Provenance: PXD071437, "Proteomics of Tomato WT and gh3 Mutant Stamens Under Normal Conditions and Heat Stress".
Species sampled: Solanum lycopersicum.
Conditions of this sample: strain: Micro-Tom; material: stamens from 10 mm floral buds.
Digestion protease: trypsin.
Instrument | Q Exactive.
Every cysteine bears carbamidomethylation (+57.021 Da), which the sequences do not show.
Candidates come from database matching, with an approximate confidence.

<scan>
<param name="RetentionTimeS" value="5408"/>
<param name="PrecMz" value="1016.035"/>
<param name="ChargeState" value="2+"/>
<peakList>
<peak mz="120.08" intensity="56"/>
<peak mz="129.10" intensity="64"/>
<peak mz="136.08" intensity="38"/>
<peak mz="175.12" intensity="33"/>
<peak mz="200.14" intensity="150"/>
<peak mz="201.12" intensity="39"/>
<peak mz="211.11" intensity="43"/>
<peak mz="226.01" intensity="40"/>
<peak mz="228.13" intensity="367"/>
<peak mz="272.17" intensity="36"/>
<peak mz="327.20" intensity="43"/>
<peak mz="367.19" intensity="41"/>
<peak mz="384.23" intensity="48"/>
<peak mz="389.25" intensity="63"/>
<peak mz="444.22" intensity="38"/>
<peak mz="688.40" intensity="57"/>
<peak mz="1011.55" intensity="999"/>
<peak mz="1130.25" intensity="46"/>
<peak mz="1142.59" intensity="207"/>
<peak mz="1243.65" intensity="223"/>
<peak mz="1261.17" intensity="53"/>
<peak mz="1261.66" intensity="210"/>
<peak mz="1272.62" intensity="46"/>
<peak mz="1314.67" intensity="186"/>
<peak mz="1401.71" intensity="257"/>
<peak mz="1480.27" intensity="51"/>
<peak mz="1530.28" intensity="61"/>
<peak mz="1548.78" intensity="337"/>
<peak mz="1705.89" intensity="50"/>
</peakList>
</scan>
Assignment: VQVGVFSATMPPEALDITR
Match probability: 0.99
Modifications: none
Chemical formula: C90H147N23O28S
Calculated mass: 2030.0507 Da
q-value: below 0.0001
Protein match: RNA helicase (LOC101244494, A0A3Q7GY20)
Residues: 217-235
Residues whose order the peaks leave open: V1-Q2, P11-E13, A14-D16, I17-T18
Peak annotations:
  175.12 y1
  389.25 y3
  688.40 y6
  1011.55 y9
  1142.59 y10
  1243.65 y11
  1314.67 y12
  1401.71 y13
  1548.78 y14
  228.13 b2
  327.20 b3
  384.23 b4
  211.11 b2-NH3
  367.19 b4-NH3
  200.14 a2
  120.08 immonium F